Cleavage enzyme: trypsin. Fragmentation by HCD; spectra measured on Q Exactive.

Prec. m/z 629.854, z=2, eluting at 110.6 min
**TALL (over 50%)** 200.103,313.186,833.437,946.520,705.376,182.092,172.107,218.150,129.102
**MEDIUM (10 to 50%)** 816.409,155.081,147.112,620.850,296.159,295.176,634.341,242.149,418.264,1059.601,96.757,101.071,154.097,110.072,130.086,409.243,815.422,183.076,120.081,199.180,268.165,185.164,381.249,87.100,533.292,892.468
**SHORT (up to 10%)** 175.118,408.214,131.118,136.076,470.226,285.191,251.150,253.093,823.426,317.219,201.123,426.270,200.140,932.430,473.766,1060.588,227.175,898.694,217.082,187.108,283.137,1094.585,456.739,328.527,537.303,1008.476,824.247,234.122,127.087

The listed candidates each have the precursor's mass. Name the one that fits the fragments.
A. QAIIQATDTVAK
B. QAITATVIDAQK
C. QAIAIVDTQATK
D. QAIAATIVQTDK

Chosen: A (QAIIQATDTVAK).

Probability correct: 99%
Ion assignments: b2 at 200.103, b3 at 313.186, y8 at 833.437, y9 at 946.520, y7 at 705.376, b2-H2O at 182.092, a2 at 172.107, y2 at 218.150, y1-H2O at 129.102, y8-NH3 at 816.409, y1 at 147.112, precursor-H2O²⁺ at 620.850, b3-NH3 at 296.159, b3-H2O at 295.176, y6 at 634.341, internal IQ at 242.149, y4 at 418.264, y10 at 1059.601, a1 at 101.071, y1-NH3 at 130.086, b4-NH3 at 409.243, y8-H2O at 815.422, b2-NH3 at 183.076, internal II-CO at 199.180, y5 at 533.292, y8-H2O²⁺ at 408.214, a3 at 285.191, b8-H2O at 823.426, y3 at 317.219, y2-NH3 at 201.123, b4 at 426.270, y2-H2O at 200.140, y9²⁺ at 473.766, internal II at 227.175, internal TD at 217.082, b11-H2O at 1094.585, b5-NH3 at 537.303